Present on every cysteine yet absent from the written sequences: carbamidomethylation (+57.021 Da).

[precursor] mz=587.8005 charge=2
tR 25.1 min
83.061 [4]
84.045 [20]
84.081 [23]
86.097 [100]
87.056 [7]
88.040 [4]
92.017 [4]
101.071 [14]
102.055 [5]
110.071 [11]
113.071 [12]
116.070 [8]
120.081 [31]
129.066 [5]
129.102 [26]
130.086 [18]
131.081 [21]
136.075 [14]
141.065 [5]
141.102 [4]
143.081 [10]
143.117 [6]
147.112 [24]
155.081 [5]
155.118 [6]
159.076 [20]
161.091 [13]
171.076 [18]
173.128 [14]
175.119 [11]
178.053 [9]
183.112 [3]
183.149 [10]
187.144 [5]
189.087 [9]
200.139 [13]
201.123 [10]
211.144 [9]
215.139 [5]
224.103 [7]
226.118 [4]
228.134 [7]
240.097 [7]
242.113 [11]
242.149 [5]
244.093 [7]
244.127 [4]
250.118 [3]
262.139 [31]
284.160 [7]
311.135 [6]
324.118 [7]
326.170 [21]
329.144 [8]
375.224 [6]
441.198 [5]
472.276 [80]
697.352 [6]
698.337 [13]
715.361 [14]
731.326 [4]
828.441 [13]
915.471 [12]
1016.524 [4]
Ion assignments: 86.10 immonium L/I, 472.28 y_4, 262.14 y_2, 129.10 y_1-H2O, 147.11 y_1, 84.08 immonium K-NH3, 131.08 a_2, 326.17 internal-DPL, 84.05 immonium Q-NH3, 159.08 b_2, 130.09 y_1-NH3, 171.08 internal-ST-H2O, 101.07 immonium Q, 715.36 y_6, 173.13 internal-SL-CO, 698.34 y_6-NH3, 161.09 internal-ST-CO, 828.44 y_7, 915.47 y_8, 242.11 b_3-H2O, 201.12 internal-SL, 183.15 internal-PL-CO, 189.09 internal-ST, 211.14 internal-PL, 329.14 b_4-H2O, 244.09 internal-QD, 375.22 y_3, 697.35 y_6-H2O, 242.15 internal-LQ, 441.20 internal-DPLD, 141.07 b_2-H2O, 1016.52 y_9, 88.04 immonium D, 244.13 y_2-H2O, 183.11 internal-SL-H2O
Likeliest peptide: ASTSLQDPLDK
ID confidence: 99%
Theoretical neutral mass: 1173.5877 Da
Precursor error: -1.1 ppm
Matched intensity: 73%
Source protein: Double-stranded RNA-binding protein Staufen homolog 2 (Stau2, Q8CJ67)
Position in protein: 377-387
Taxon: Mus musculus
Residues whose order the peaks leave open: A1-S2, Q6-D7

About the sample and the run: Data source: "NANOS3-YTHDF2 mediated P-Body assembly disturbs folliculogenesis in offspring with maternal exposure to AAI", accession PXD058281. This sample is of Mus musculus origin. The study asks how maternal exposure to aristolochic acid I disturbs P-body assembly and RNA metabolism in neonatal mouse oocytes during primordial follicle formation. DDX6 immunoprecipitation followed by mass spectrometry was used to identify RNA-processing proteins associated with this P-body core component. Conditions of this sample: extract: DDX6 immunoprecipitation. Cleaved with trypsin. The spectra come from Q Exactive HF, and fragmentation was by HCD.